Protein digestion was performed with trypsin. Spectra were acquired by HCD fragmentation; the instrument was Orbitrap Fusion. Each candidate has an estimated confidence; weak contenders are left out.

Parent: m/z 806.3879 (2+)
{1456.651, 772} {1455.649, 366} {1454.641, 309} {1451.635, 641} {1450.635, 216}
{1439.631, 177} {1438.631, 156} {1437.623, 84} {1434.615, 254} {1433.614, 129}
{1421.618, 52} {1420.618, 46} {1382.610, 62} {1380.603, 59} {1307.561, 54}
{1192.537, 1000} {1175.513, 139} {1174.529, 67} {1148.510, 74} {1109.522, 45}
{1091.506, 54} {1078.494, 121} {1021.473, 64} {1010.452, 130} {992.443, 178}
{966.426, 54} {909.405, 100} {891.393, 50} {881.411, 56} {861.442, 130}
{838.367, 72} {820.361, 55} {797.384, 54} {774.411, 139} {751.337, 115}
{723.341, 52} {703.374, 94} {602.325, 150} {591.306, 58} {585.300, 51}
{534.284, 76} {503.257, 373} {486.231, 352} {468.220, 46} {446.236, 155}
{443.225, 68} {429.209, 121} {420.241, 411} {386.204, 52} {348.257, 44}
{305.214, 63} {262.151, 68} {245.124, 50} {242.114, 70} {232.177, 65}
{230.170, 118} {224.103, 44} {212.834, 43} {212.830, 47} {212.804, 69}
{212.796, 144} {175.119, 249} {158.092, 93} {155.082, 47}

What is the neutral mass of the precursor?
Take the m/z, subtract 1.00728, multiply what remains by 2, and you get 1610.761 Da.

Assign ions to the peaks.
m/z 155.082: internal-GP
m/z 158.092: y1-NH3
m/z 175.119: y1
m/z 224.103: internal-GPS-H2O
m/z 242.114: internal-GPS
m/z 245.124: y2-NH3
m/z 262.151: y2
m/z 305.214: intact tag
m/z 420.241: b1
m/z 429.209: y4-NH3
m/z 446.236: y4
m/z 486.231: y5-NH3
m/z 503.257: y5
m/z 534.284: b2
m/z 585.300: y6-NH3
m/z 591.306: b3
m/z 602.325: y6
m/z 703.374: y7
m/z 723.341: a4
m/z 751.337: b4
m/z 774.411: y8
m/z 797.384: precursor-H2O 2+
m/z 820.361: b5-H2O
m/z 838.367: b5
m/z 861.442: y9
m/z 881.411: a6
m/z 891.393: b6-H2O
m/z 909.405: b6
m/z 992.443: b7-H2O
m/z 1010.452: b7
m/z 1021.473: y10
m/z 1078.494: y11
m/z 1091.506: b8-H2O
m/z 1109.522: b8
m/z 1174.529: y12-H2O
m/z 1175.513: y12-NH3
m/z 1192.537: y12

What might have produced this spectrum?
1. [TMTpro]-DNGC[Carbamidomethyl]SATVGPSSR: secure, 99%

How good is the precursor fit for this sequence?
Calculated m/z: 806.3894; error: -1.9 ppm.

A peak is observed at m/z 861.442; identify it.
What appears at m/z 861.442 is y9, namely the last 9 residues (SATVGPSSR), charge 1+.